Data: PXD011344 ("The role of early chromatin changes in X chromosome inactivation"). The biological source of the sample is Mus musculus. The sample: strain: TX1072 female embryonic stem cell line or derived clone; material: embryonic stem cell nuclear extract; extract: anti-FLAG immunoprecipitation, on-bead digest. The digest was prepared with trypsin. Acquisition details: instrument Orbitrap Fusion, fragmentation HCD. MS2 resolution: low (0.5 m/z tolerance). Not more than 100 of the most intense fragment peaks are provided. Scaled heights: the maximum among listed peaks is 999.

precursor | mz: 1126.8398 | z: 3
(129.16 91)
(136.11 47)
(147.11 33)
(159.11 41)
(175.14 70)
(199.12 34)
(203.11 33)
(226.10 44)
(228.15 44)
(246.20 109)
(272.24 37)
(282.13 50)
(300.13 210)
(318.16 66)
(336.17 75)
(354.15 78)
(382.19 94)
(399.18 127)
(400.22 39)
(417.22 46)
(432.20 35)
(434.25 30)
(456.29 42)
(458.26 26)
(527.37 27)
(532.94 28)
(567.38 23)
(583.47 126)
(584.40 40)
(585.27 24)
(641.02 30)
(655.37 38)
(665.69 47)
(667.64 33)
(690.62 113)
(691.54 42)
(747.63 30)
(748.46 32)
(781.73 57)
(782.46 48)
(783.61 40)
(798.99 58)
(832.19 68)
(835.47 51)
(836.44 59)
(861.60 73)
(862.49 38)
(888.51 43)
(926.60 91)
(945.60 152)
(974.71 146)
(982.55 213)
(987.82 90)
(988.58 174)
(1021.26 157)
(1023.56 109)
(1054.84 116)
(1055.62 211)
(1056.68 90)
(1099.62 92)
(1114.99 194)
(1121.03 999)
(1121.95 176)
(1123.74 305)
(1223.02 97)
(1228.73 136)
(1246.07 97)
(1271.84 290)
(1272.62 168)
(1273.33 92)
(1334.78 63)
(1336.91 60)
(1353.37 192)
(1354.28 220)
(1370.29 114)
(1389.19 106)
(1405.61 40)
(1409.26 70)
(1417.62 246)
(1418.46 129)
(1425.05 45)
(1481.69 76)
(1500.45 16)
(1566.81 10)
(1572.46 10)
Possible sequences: {"ESTVQGAYSSEEMKEGGIDVDTFQ(+0.98)EREEAR": "70%", "anything else": "30%"}
Observed mass: 3377.498 Da
Matched peaks:
- 136.11: Imm-Y
- 175.14: y(1)
- 199.12: b(2)-18
- 228.15: y(2)-18
- 246.20: y(2)
- 300.13: b(3)-18
- 318.16: b(3)
- 399.18: b(4)-18
- 400.22: b(4)-18 M+1
- 417.22: b(4)
- 527.37: b(5)-18
- 655.37: b(7)-18
- 748.46: y(12)^2
- 836.44: b(8)
- 926.60: y(16)^2 or y(24)^3
- 945.60: y(25)^3
- 1021.26: y(27)^3
- 1054.84: y(28)^3
- 1228.73: y(21)^2
- 1271.84: y(22)^2
- 1353.37: y(23)^2
- 1389.19: y(24)^2
- 1417.62: y(25)^2
- 1481.69: y(26)^2